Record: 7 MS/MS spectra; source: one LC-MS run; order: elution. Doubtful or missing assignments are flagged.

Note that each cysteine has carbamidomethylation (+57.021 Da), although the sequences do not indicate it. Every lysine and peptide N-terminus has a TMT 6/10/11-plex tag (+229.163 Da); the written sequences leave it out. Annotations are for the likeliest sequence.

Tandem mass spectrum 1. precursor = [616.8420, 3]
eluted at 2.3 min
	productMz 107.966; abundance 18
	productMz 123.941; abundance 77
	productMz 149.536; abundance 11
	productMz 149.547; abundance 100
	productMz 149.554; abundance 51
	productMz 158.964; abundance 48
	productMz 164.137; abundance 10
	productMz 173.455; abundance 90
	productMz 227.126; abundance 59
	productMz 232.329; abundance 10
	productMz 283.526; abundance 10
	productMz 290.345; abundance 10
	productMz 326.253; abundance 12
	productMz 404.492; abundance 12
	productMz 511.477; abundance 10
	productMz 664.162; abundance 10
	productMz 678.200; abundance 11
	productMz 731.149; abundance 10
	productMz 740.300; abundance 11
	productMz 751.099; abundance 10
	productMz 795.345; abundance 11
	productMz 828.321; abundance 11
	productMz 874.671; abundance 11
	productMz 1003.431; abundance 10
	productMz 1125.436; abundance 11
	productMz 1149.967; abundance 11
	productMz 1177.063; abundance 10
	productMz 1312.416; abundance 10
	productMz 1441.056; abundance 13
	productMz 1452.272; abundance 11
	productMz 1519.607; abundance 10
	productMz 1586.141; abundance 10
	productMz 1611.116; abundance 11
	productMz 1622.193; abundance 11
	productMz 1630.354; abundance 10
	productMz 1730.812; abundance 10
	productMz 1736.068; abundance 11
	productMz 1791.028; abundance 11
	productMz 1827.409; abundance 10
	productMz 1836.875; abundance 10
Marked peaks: no ion series assigned
Possible sequences: no peptide assigned
Precursor neutral mass: 1847.504 Da

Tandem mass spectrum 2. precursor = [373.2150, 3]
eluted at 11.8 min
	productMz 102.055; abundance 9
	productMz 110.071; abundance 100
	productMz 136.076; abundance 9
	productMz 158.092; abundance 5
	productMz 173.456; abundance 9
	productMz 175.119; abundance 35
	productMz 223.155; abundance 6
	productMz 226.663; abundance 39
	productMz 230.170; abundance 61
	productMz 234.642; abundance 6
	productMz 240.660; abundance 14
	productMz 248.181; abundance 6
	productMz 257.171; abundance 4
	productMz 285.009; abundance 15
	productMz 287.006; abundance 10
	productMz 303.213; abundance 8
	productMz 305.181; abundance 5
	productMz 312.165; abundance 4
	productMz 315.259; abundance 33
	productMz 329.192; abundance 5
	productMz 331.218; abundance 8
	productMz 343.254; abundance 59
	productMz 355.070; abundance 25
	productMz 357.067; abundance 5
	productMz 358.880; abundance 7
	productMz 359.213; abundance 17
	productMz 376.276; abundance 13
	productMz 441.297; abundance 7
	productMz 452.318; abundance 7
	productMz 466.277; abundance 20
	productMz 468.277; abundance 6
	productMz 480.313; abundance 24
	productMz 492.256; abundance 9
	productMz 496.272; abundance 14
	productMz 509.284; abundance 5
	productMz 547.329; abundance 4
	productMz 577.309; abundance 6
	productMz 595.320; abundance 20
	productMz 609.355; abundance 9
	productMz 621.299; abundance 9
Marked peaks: no ion series assigned
Possible sequences: unassigned
Precursor neutral mass: 1116.623 Da

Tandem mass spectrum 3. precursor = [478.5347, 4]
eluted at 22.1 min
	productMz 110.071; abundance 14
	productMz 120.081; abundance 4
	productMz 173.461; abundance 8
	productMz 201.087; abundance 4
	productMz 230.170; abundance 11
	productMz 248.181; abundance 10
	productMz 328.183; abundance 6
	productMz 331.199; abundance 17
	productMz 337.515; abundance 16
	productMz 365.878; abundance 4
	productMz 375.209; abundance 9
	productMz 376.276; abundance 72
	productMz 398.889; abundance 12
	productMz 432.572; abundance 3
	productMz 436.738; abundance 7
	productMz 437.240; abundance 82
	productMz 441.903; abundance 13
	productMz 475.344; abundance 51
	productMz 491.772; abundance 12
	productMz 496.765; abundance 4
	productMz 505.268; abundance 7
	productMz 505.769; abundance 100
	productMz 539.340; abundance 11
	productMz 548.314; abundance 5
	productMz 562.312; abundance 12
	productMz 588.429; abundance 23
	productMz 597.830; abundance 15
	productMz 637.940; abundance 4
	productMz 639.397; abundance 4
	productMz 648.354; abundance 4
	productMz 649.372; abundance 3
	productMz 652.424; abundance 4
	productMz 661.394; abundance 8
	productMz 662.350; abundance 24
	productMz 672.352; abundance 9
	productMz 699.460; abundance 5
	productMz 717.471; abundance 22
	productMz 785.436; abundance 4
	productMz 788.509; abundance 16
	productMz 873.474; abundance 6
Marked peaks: no ion series assigned
Possible sequences: not identified
Precursor neutral mass: 1910.110 Da

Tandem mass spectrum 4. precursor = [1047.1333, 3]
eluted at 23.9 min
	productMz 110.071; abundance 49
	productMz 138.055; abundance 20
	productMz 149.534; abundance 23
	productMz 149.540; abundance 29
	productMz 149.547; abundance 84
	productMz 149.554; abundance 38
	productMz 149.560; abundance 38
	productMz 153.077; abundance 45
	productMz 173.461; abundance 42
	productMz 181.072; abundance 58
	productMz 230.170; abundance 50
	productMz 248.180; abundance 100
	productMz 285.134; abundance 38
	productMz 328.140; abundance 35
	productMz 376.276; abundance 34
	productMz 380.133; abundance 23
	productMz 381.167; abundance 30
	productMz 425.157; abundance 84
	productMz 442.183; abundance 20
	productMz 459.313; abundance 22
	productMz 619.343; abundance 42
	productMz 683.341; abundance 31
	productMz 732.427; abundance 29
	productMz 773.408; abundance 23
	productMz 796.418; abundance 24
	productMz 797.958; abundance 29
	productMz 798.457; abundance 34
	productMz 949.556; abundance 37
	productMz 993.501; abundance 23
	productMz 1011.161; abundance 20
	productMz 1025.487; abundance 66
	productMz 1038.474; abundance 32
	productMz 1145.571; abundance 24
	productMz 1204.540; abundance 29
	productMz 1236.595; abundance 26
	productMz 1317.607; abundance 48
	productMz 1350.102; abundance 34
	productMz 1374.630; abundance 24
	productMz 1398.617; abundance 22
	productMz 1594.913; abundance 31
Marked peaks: no ion series assigned
Possible sequences: unidentified
Precursor neutral mass: 3138.378 Da

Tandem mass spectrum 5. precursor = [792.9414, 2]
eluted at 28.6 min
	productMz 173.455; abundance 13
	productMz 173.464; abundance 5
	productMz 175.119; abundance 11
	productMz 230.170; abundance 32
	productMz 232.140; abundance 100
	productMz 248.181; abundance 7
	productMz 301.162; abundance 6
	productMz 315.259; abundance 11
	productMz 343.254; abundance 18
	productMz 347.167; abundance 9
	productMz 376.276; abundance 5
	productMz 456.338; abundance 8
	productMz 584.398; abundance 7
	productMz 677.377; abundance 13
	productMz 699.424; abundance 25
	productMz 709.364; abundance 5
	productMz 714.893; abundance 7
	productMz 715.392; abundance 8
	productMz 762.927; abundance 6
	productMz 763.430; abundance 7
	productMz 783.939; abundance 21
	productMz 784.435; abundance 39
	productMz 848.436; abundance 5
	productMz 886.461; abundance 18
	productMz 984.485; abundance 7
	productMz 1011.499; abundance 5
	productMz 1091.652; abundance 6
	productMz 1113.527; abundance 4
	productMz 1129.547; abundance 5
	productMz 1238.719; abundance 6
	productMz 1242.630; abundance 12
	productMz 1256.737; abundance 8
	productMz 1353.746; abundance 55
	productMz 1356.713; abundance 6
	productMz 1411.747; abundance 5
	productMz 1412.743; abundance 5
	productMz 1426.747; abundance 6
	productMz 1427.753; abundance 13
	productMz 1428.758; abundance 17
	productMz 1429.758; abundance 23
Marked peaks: no ion series assigned
Possible sequences: unidentified
Precursor neutral mass: 1583.868 Da

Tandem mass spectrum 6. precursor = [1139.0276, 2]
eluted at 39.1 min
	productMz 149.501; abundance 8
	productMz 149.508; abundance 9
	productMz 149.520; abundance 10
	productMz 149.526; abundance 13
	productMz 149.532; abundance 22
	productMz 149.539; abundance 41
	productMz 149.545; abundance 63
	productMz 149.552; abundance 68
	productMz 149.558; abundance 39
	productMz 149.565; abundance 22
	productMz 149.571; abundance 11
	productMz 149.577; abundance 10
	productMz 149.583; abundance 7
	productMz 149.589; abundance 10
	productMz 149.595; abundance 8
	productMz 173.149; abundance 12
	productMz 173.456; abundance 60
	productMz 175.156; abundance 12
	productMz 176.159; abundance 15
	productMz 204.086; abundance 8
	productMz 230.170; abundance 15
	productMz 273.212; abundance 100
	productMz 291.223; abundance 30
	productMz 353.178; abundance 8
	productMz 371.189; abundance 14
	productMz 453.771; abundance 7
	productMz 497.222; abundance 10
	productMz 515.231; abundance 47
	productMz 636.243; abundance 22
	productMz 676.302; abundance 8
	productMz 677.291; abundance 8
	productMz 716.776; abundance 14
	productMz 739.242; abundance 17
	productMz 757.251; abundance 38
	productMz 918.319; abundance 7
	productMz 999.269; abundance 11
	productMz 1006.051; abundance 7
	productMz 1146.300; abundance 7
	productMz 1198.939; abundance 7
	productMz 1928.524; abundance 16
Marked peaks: no ion series assigned
Possible sequences: unknown
Precursor neutral mass: 2276.041 Da

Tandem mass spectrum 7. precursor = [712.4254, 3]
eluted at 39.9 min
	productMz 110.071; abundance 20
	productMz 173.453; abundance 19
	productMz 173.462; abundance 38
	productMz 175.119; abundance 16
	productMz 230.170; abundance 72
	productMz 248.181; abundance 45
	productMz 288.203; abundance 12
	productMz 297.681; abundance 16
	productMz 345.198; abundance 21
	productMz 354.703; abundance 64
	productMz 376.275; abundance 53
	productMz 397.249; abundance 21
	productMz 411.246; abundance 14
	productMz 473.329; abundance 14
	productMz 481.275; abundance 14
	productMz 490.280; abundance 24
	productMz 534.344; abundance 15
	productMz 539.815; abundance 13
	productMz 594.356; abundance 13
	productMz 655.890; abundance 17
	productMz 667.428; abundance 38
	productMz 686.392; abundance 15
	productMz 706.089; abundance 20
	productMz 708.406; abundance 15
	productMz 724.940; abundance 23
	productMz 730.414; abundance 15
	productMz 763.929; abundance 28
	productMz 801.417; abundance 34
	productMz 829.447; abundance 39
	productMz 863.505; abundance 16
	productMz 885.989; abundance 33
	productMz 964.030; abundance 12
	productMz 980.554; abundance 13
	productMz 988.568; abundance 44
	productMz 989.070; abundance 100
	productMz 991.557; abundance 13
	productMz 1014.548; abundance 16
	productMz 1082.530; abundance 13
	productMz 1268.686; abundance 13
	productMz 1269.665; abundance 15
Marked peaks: no ion series assigned
Possible sequences: unidentified
Precursor neutral mass: 2134.254 Da

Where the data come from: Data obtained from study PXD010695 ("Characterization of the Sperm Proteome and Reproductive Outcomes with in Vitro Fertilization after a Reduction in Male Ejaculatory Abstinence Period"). The sample was sourced from Homo sapiens. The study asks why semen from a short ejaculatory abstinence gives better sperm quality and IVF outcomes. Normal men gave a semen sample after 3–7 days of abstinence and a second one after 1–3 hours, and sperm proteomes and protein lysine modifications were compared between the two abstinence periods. Experimental condition: material: sperm from semen; clinical group: normal. The enzyme used for digestion was trypsin. Fragmentation by HCD; spectra measured on Orbitrap Fusion.